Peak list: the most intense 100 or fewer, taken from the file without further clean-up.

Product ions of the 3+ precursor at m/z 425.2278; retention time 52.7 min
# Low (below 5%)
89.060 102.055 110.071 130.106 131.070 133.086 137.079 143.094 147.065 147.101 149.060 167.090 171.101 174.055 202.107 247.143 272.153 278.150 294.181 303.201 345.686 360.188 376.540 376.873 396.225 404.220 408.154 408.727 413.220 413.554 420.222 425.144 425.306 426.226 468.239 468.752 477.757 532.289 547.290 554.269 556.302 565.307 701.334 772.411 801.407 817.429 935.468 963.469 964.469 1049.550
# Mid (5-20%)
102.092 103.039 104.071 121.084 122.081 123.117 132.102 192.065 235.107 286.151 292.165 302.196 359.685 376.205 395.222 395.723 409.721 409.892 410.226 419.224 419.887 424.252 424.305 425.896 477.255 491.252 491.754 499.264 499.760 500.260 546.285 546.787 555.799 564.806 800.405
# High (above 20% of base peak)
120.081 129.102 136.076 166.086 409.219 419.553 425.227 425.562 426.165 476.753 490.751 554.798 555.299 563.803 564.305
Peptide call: REREFVYKF
Probability correct: 0.99
Modifications: none | Molecular formula: C60H88N16O15 | Calculated monoisotopic mass: 1272.6615 Da | Mass error: +0.1 ppm | Explained intensity: 57% | Backbone bonds with an ion: 5 of 8 | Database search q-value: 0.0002 | Protein match: Ferry endosomal RAB5 effector complex subunit 3 (FERRY3, Q9NQ89) | Measured neutral mass: 1272.662 Da | Order taken from the database: R1-E2, R3-F5
Assigned peaks: immonium E at 102.055, immonium F at 120.081, immonium F 13C at 121.084, immonium Y at 136.076, immonium Y 13C at 137.079, y1 at 166.086, y1 13C at 167.090, internal FV at 247.143, b2 at 286.151, internal YK at 292.165, y2 at 294.181, b5++ at 359.685, b5++ 13C at 360.188, b6++ at 409.219, b6++ 13C at 409.721, b6++ 13C2 at 410.226, prec-H2O+++ at 419.224, prec-NH3+++ at 419.553, prec-NH3+++ 13C at 419.887, prec-NH3+++ 13C2 at 420.222, prec+++ at 425.227, prec+++ 13C at 425.562, prec+++ 13C2 at 425.896, prec+++ 13C3 at 426.226, b7++ at 490.751, b7++ 13C at 491.252, b7++ 13C2 at 491.754, internal REFV at 532.289, b8-NH3++ at 546.285, b8-NH3++ 13C at 546.787, b8-NH3++ 13C2 at 547.290, b4-NH3 at 554.269, b8++ at 554.798, b8++ 13C at 555.299, b8++ 13C2 at 555.799, b8++ 13C3 at 556.302, b5-NH3 at 701.334, b6-NH3 at 800.405, b6-NH3 13C at 801.407, b6 at 817.429, b7-NH3 at 963.469, b7-NH3 13C at 964.469

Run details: The sample analysed here came from Homo sapiens. Sample details: strain: HMy2.C1R transfected with HLA-B*40:02; material: B lymphoblastoid cells; extract: HLA class I-bound peptides (W6/32 immunoaffinity, acid elution). Note that the peptides were measured with no protease digestion. Acquisition details: instrument Q Exactive, fragmentation HCD.